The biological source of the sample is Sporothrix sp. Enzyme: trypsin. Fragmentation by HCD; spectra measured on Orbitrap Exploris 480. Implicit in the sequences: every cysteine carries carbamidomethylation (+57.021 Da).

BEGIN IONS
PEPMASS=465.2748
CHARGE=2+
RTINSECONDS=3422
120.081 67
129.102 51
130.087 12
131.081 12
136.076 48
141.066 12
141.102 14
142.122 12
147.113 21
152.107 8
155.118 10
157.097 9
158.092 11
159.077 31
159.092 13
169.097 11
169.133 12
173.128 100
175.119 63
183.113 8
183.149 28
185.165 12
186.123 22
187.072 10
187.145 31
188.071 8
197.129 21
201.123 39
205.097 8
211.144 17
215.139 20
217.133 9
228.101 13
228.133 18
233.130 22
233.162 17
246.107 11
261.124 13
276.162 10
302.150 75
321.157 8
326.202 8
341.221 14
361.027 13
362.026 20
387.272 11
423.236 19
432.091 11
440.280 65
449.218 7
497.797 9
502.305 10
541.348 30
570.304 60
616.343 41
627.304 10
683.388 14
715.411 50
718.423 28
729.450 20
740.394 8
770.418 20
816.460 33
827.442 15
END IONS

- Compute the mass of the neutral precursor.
  928.535 Da, i.e. (m/z − 1.00728) × 2.

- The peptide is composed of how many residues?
  Peptide length = 8 residues.

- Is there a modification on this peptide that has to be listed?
  No, nothing to report.

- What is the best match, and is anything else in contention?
  LTVNDIVR
Confidence: 99%
Other contenders: none in contention

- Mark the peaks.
  158.09 = y1-17 | 175.12 = y1 | 187.15 = a2 | 197.13 = b2-18 | 215.14 = b2 | 387.27 = y3 | 502.31 = y4 | 616.34 = y5 | 715.41 = y6 | 816.46 = y7
Looks chimeric with: TGSIFFTR (2+, m/z 464.75): 159.08 = b2 | 246.11 = b3 | 423.24 = y3 | 570.30 = y4 | 683.39 = y5 | 770.42 = y6 | 827.44 = y7